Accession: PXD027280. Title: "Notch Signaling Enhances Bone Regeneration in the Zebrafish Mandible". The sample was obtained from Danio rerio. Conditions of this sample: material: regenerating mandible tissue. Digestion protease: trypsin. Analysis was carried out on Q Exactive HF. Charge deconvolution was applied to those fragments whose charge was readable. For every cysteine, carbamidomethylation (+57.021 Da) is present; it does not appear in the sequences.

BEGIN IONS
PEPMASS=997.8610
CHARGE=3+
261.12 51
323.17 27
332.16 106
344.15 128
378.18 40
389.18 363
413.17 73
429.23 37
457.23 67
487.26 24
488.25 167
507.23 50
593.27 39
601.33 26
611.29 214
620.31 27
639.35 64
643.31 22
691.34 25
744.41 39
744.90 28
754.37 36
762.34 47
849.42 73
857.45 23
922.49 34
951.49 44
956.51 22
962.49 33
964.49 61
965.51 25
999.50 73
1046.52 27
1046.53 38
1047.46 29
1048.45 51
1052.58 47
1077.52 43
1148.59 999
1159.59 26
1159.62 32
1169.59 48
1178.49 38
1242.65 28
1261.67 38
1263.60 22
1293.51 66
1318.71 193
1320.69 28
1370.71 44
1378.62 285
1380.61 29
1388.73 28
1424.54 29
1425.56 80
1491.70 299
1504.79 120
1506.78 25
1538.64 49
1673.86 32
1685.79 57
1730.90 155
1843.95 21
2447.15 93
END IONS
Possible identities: {"QRNPDPPQLITQVWGIPSPIDTVYTR": 0.90}
Theoretical neutral mass: 2990.5614 Da
Error: -0.1 ppm
Share of listed intensity explained: 45%
Backbone bonds with an ion: 11 of 25
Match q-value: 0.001
Organism: Danio rerio
Neutral mass: 2990.561 Da
Peak identities: internal PPQ at 323.17; internal IDTV at 429.23; b_5-H2O at 593.27; b_5 at 611.29; y_5 at 639.35; b_13++ at 744.41; y_6 at 754.37; b_15-NH3++ at 857.45; b_16++ at 922.49; b_17-NH3++ at 962.49; y_8 at 964.49; b_9 at 1046.53; y_10 at 1148.59; b_10 at 1159.62; b_11-H2O at 1242.65; y_11 at 1261.67; y_12 at 1318.71; b_12-H2O at 1370.71; b_12 at 1388.73; y_13 at 1504.79; b_14 at 1673.86; b_15 at 1730.90; b_16 at 1843.95